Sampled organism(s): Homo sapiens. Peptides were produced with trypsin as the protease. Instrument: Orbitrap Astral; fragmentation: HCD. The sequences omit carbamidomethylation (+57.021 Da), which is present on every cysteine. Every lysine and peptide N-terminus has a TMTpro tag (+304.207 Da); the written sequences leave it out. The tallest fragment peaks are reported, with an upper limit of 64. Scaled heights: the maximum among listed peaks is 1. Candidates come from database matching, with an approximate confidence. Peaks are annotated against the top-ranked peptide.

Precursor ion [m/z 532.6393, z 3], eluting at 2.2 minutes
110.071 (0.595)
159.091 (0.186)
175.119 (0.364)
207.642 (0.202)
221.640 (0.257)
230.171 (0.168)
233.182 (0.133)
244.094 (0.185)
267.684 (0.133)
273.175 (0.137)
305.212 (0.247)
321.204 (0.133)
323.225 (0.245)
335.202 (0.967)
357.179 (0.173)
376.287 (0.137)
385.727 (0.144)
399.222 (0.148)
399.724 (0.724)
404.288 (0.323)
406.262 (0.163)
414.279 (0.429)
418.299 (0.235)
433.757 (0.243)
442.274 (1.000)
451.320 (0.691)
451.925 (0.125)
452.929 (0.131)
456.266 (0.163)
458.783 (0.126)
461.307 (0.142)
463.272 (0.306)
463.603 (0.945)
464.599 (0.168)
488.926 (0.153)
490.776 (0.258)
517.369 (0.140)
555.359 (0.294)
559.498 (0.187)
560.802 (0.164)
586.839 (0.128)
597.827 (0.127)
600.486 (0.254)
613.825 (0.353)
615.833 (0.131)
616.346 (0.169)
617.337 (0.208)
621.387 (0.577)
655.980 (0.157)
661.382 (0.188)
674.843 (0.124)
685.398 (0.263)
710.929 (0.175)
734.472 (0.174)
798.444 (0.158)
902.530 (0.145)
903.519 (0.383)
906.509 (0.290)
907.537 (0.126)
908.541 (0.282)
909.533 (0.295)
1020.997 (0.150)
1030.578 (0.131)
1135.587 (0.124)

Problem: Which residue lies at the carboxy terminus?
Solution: Lysine (K).

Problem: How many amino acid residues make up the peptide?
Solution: Number of residues: 8.

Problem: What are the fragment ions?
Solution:
y1 451.320
y3 685.398
b1 442.274
b1++ 221.640
b2 555.359
b3++ 335.202
b4 798.444
b4++ 399.724
b5++ 456.266
y3-CH4SO 621.387
y4-CH4SO 734.472
b6-H2O++ 490.776
a1 414.279
internal-INE 357.179
imm. H 110.071
whole tag 305.212

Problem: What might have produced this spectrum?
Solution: HINELSM[Oxidation]K
How sure: 98%
Next best: none found